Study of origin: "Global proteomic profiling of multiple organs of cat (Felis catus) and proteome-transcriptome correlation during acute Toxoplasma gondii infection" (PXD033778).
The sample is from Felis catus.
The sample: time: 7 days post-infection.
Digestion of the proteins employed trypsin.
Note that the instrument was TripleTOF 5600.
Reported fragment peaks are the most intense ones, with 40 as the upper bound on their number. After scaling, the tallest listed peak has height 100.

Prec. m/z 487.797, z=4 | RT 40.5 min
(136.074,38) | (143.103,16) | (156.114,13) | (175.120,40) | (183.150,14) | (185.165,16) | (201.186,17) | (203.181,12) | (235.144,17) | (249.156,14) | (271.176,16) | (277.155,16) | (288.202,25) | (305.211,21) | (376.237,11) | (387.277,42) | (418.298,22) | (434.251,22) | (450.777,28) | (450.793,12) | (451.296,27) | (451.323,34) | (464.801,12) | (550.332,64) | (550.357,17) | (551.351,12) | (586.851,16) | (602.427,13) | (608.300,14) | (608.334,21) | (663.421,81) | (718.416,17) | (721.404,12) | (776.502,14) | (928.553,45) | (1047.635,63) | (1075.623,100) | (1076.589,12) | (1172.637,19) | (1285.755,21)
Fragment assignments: 175.120: y(1) +R | 288.202: y(2) +I | 387.277: y(3) +V | 550.332: y(4) +Y | 663.421: y(5) +L | 776.502: y(6) +I | 434.251: b(1) +[iTRAQ8plex]-E | 718.416: b(3) +QR | 928.553: b(5) +PL | 1075.623: b(6) +F | 586.851: b(7)++ +P | 1285.755: b(8) +I | 271.176: y(2)-NH3 | 277.155: int. LY | 136.074: Y immonium | 305.211: tag ion
Proposed sequence: [iTRAQ8plex]-EQRPLFPILYVIR, confident, 99%
Modifications: an iTRAQ 8-plex tag on the N-terminus
Calculated mass: 1947.1613 Da
Bond coverage: 10 of 12
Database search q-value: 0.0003
Taxon: Felis catus